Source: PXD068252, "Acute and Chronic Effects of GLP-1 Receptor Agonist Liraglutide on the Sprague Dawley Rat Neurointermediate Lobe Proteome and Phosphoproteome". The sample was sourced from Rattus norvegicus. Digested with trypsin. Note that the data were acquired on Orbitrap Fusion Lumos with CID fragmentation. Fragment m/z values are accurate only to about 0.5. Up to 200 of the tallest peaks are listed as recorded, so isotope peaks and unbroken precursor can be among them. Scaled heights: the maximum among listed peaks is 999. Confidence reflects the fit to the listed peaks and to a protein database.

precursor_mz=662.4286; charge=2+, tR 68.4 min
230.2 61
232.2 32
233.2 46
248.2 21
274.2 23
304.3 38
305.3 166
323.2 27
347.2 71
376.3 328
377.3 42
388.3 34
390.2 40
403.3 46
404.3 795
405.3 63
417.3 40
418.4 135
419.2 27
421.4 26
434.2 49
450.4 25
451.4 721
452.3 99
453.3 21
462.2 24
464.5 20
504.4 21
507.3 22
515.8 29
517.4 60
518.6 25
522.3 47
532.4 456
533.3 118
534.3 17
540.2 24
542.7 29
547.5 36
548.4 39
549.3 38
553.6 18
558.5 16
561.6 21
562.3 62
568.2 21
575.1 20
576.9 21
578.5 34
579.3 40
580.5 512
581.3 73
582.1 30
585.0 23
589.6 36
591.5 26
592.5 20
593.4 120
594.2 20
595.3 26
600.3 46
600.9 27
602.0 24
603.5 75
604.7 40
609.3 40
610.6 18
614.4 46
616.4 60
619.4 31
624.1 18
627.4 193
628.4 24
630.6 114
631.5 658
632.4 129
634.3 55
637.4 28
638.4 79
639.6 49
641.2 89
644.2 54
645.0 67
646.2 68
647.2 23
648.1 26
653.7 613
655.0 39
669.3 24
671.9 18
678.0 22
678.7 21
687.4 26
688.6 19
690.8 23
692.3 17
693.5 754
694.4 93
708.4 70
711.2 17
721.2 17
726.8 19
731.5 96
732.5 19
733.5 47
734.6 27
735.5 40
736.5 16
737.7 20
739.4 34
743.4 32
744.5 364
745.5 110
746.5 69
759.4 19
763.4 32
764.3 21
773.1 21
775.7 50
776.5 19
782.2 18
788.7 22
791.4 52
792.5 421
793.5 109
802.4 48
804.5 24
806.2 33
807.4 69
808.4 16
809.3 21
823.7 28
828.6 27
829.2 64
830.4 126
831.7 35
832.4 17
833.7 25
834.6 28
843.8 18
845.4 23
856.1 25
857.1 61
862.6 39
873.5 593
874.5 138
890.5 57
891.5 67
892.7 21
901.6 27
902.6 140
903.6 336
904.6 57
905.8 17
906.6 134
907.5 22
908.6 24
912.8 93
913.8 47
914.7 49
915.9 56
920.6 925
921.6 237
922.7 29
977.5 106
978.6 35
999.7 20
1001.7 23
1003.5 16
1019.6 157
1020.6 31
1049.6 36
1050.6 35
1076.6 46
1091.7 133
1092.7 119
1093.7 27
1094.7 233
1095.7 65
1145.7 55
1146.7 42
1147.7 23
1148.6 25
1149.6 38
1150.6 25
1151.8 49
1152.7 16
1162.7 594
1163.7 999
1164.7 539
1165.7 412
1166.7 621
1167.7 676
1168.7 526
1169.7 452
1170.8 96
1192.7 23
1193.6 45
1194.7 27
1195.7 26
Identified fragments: 451.4 = y1 +K(tmtpro), 580.5 = y2 +E, 693.5 = y3 +L, 920.6 = y6 +IGG, 404.3 = b1 +(tmtpro)-V, 517.4 = b2 +I, 631.5 = b4 +GG, 744.5 = b5 +L, 873.5 = b6 +E, 733.5 = y4-NH3, 902.6 = y6-H2O, 376.3 = a1, 653.7 = precursor-H2O^2, 405.3 = b1 13C, 452.3 = y1 13C, 518.6 = b2 13C, 581.3 = y2 13C, 632.4 = b4 13C, 694.4 = y3 13C, 734.6 = y4-NH3 13C, 745.5 = b5 13C, 874.5 = b6 13C, 921.6 = y6 13C
Candidate: (tmtpro)-VIGGLEK(tmtpro)
Confidence: tentative
Observed mass: 1322.843 Da